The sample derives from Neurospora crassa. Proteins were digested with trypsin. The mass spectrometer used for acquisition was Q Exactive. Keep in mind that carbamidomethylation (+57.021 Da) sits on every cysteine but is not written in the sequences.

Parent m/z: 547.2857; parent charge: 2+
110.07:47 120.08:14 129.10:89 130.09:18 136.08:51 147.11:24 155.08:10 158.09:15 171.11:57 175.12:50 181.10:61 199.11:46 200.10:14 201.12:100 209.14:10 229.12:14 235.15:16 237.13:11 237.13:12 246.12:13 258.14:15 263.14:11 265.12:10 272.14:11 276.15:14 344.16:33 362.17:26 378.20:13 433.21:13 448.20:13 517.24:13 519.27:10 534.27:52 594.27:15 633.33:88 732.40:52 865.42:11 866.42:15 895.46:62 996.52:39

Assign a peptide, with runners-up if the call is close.
#1 PTYVVTGSNR [secure, 99%]

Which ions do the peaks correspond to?
Y immonium (136.08), y1-NH3 (158.09), a2 (171.11), y1 (175.12), b2-H2O (181.10), b2 (199.11), int VT (201.12), int YV-CO (235.15), int TY-CO (237.13), int VTG (258.14), int YV (263.14), int TY (265.12), y2-NH3 (272.14), b3-H2O (344.16), b3 (362.17), y4 (433.21), y5-NH3 (517.24), y5 (534.27), y6 (633.33), y7 (732.40), y8 (895.46), y9 (996.52)

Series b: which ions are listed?
b2 and b3.